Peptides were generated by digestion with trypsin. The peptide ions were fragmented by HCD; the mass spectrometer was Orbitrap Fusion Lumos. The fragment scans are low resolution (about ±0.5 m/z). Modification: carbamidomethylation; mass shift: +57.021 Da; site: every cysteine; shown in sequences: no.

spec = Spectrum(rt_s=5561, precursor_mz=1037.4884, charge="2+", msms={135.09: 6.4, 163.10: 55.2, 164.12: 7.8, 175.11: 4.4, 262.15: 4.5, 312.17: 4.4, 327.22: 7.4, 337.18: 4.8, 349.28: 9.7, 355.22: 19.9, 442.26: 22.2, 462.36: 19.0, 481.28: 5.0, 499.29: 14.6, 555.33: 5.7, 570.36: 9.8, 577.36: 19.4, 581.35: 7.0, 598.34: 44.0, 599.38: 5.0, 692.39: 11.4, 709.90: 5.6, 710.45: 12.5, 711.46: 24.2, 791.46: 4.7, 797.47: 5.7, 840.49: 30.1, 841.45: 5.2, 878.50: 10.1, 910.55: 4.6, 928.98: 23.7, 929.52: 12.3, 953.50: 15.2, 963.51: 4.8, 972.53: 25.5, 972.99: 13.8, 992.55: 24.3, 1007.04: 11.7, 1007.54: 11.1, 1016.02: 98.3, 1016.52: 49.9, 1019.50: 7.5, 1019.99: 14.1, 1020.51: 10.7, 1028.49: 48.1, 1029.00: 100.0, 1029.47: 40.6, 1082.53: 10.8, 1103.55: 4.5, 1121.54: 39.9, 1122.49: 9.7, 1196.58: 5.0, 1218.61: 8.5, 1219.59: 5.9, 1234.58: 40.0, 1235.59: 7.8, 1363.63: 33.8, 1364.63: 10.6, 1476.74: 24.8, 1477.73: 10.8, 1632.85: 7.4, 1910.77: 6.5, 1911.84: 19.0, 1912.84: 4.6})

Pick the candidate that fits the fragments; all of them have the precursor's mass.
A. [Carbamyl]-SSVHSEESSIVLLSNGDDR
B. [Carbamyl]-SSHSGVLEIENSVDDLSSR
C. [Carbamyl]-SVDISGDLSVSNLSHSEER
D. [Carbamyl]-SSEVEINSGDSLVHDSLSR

It's B: [Carbamyl]-SSHSGVLEIENSVDDLSSR.

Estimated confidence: 0.85
Fragment ions: 175.11 (y1), 262.15 (y2), 349.28 (y3), 462.36 (y4), 577.36 (y5), 692.39 (y6), 791.46 (y7), 878.50 (y8), 992.55 (y9), 1121.54 (y10), 1234.58 (y11), 1363.63 (y12), 1476.74 (y13), 1632.85 (y15), 928.98 (y17^2), 972.53 (y18^2), 355.22 (b3), 442.26 (b4), 499.29 (b5), 598.34 (b6), 711.46 (b7), 840.49 (b8), 953.50 (b9), 1082.53 (b10), 1196.58 (b11), 1103.55 (y10-18), 963.51 (y18-18^2), 337.18 (b3-18), 481.28 (b5-18), 581.35 (b6-17), 327.22 (a3), 570.36 (a6), 1028.49 (parent-18^2), 599.38 (b6 M+1), 841.45 (b8 M+1), 1122.49 (y10 M+1), 1235.59 (y11 M+1), 1364.63 (y12 M+1), 1477.73 (y13 M+1)